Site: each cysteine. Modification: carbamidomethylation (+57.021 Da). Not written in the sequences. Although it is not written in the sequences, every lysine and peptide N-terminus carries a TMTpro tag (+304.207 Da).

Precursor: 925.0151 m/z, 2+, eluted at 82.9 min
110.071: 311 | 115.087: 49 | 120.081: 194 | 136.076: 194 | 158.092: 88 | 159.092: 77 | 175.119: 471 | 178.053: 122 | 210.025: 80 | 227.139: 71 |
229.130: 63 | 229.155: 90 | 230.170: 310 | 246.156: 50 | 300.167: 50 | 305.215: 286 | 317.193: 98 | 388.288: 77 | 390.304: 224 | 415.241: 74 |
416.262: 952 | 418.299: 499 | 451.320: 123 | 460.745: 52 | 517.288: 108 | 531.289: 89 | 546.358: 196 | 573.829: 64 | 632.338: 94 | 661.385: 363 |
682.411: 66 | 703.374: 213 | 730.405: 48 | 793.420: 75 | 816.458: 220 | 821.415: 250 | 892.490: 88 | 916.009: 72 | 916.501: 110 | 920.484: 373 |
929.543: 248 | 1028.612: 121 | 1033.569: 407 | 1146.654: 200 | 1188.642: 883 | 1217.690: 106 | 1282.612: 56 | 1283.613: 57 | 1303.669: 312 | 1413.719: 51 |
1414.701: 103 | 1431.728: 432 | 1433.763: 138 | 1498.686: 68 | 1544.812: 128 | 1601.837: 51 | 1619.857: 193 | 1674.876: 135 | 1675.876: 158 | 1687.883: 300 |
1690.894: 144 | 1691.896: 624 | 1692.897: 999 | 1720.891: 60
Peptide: LQDCVLLATDVAAR [very strong]
Chemical formula: C73[13C]7H138N20[15N]2O25S | Theoretical neutral mass: 1848.0100 Da | Precursor error: +3.1 ppm | Protein match: ATP-dependent RNA helicase DDX24 (Ddx24, Q9ESV0) | Residues: 636-649 | Residues whose order the peaks leave open: none
Annotation: 175.119 y(1)+; 246.156 y(2)+; 317.193 y(3)+; 416.262 y(4)+; 531.289 y(5)+; 632.338 y(6)+; 703.374 y(7)+; 816.458 y(8)+; 929.543 y(9)+; 1028.612 y(10)+; 1188.642 y(11)+; 1303.669 y(12)+; 1431.728 y(13)+; 418.299 b(1)+; 546.358 b(2)+; 661.385 b(3)+; 821.415 b(4)+; 920.484 b(5)+; 1033.569 b(6)+; 1146.654 b(7)+; 1217.690 b(8)+; 1433.763 b(10)+; 158.092 y(1)-NH3+; 229.130 y(2)-NH3+; 300.167 y(3)-NH3+; 1413.719 y(13)-H2O+; 1414.701 y(13)-NH3+; 390.304 a(1)+; 793.420 a(4)+; 892.490 a(5)+; 916.009 precursor-H2O++; 916.501 precursor-NH3++; 305.215 tag ion

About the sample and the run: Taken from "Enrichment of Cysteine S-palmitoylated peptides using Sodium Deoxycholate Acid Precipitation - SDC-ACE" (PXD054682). The study's record names Acyrthosiphon pisum and Mus musculus. The sample: material: tissue membrane protein fraction (pooled TMT mix of six tissues); tmt channels: kidney, heart, brain, liver, brown adipose tissue, white adipose tissue (2 replicates each), tissue mixture; extract: SDC-ACE enriched de-palmitoylated peptides; method: TMTpro labelling, high pH RP fractionation, Orbitrap Exploris 480, HCD; fraction: high pH fraction 04. Proteolytic enzyme: trypsin. Peptide fragmentation: HCD.